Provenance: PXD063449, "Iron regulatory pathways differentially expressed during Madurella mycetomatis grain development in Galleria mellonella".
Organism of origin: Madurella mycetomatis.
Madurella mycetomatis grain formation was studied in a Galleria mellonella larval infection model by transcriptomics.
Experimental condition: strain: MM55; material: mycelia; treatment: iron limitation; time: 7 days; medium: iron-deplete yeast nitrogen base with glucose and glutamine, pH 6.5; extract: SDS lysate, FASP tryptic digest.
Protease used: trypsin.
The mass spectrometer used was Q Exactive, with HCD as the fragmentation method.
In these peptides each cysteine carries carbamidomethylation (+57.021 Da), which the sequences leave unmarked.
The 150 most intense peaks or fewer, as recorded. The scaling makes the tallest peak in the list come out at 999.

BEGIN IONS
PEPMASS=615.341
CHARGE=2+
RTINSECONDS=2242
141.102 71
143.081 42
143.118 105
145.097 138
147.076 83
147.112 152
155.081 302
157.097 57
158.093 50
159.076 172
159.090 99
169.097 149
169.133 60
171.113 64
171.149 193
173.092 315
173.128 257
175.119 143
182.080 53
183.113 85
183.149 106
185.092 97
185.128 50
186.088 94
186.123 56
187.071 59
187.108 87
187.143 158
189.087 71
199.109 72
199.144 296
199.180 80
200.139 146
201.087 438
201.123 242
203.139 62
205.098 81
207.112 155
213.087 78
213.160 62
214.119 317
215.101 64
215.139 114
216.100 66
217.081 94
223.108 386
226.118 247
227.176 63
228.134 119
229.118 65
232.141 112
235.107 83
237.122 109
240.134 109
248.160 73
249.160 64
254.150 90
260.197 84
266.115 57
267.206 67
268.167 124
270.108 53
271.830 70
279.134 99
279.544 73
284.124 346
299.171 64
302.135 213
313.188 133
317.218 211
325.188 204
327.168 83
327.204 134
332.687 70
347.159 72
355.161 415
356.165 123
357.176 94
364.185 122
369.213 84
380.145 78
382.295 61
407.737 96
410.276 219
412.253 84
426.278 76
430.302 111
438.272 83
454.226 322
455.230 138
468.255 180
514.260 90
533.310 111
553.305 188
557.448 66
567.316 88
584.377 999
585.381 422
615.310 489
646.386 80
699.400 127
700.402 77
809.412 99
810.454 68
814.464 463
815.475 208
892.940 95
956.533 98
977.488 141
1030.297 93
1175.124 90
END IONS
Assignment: ATTGSLDPGLGIK, near certain, 99%
PTMs: none
Explained intensity: 19%
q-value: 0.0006
Precursor neutral mass: 1228.667 Da
Ions assigned: {"147.112": "y1", "260.197": "y2", "317.218": "y3", "430.302": "y4", "584.377": "y6", "699.400": "y7", "956.533": "y10", "173.092": "b2", "155.081": "b2-H2O", "145.097": "a2", "585.381": "y6 M+1", "700.402": "y7 M+1"}